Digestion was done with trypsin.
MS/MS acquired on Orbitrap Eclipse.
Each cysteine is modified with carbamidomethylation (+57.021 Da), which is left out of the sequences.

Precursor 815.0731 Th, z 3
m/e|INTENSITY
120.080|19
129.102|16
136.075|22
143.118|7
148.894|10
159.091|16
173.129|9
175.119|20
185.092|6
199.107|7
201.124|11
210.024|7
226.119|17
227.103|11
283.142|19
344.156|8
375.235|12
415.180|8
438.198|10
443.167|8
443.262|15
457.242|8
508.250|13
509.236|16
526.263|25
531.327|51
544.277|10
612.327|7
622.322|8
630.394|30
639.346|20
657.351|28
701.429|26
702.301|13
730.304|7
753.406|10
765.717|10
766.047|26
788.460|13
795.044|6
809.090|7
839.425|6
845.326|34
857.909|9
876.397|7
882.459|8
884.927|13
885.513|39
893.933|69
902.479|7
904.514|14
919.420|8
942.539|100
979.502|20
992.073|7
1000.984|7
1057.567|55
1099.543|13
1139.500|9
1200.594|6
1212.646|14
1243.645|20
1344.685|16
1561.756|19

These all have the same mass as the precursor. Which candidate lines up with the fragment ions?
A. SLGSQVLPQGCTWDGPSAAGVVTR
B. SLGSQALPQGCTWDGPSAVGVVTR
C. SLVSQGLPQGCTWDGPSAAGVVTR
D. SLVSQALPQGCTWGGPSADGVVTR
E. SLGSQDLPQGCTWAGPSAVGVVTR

SLGSQALPQGCTWDGPSAVGVVTR, listed as B.

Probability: 99%
Identified fragments: 159.09 imm(W) | 173.13 a2 | 175.12 y1 | 185.09 int. PS | 201.12 b2 | 226.12 int. PQ | 283.14 int. PQG | 344.16 int. GSQA | 375.24 y3 | 443.26 y9²⁺ | 526.26 b6-H2O | 531.33 y5 | 544.28 b6 | 622.32 y12²⁺ | 630.39 y6 | 639.35 b7-H2O | 657.35 b7 | 701.43 y7 | 730.30 int. PQGCTW | 788.46 y8 | 882.46 b9 | 884.93 y17-H2O²⁺ | 885.51 y9 | 893.93 y17²⁺ | 942.54 y10 | 1057.57 y11 | 1243.65 y12 | 1344.69 y13 | 1561.76 y15